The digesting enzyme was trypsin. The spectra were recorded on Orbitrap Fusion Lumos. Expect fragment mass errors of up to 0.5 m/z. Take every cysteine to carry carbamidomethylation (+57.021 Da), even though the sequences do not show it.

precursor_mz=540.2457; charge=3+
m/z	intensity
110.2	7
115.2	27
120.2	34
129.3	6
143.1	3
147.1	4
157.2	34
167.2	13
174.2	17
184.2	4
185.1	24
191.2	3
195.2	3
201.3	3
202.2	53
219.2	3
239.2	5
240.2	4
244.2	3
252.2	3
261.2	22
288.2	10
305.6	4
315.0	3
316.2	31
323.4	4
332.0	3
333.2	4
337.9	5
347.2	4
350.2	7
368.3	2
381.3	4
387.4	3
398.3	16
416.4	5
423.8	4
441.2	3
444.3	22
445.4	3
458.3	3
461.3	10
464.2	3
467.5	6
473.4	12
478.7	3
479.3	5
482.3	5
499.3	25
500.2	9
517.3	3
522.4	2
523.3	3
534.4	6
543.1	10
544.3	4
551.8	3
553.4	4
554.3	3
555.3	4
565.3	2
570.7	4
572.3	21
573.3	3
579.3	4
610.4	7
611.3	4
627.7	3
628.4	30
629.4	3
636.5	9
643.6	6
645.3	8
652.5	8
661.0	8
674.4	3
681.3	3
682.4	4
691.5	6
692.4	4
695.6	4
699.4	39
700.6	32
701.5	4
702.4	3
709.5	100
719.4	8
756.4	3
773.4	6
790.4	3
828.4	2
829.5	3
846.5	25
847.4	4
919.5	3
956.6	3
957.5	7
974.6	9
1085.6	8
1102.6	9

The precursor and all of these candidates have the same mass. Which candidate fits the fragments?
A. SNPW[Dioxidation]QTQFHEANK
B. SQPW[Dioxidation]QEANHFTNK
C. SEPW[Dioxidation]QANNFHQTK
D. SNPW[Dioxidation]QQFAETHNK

Select D (SNPW[Dioxidation]QQFAETHNK).

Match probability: 0.90
Fragment ions: 147.1 [y1], 261.2 [y2], 398.3 [y3], 499.3 [y4], 628.4 [y5], 699.4 [y6], 350.2 [y6^2], 846.5 [y7], 423.8 [y7^2], 974.6 [y8], 1102.6 [y9], 661.0 [y10^2], 709.5 [y11^2], 473.4 [y11^3], 202.2 [b2], 517.3 [b4], 645.3 [b5], 773.4 [b6], 244.2 [y2-17], 381.3 [y3-17], 482.3 [y4-17], 610.4 [y5-18], 1085.6 [y9-17], 184.2 [b2-18], 185.1 [b2-17], 174.2 [a2], 110.2 [immonium H], 120.2 [immonium F], 629.4 [y5+i], 847.4 [y7+i]